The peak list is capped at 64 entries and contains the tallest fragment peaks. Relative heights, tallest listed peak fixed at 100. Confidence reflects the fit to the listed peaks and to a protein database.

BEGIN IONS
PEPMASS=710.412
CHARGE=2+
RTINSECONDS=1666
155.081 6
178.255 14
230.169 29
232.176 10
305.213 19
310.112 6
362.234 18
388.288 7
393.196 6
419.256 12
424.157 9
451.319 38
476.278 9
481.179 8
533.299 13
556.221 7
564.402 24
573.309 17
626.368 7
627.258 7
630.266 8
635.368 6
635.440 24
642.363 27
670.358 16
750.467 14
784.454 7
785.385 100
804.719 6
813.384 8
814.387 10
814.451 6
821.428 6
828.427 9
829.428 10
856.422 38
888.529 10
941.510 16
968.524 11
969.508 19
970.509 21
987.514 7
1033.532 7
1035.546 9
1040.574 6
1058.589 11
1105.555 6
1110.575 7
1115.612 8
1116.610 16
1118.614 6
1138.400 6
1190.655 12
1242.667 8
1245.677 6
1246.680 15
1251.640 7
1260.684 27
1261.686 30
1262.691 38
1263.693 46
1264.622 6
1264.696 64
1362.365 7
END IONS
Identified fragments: 451.319 [y1]; 564.402 [y2]; 635.440 [y3]; 750.467 [y4]; 1058.589 [y8]; 362.234 [b1]; 419.256 [b2]; 476.278 [b3]; 533.299 [b4]; 670.358 [b5]; 785.385 [b6]; 393.196 [b6 2+]; 856.422 [b7]; 969.508 [b8]; 1040.574 [y8-H2O]; 642.363 [a5]; 828.427 [a7]; 941.510 [a8]; 310.112 [int. GHD]; 305.213 [tag ion]; 970.509 [b8 isotope]
Likeliest peptide: [+304.2071]-GGGGHDALK[+304.2071] (confidence 99%)
Chemical formula: C49[13C]14H104N14[15N]4O18
Monoisotopic mass: 1418.8127 Da
Matched intensity: 45%
Organism: Homo sapiens
Order taken from the database: none

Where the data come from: Organism(s): Homo sapiens. Experimental condition: strain: IMR-90; material: lung fibroblast culture supernatant (secretome); method: TMT multiplexed, Orbitrap Fusion Lumos; extract: tryptic peptides. The proteins were cleaved with trypsin.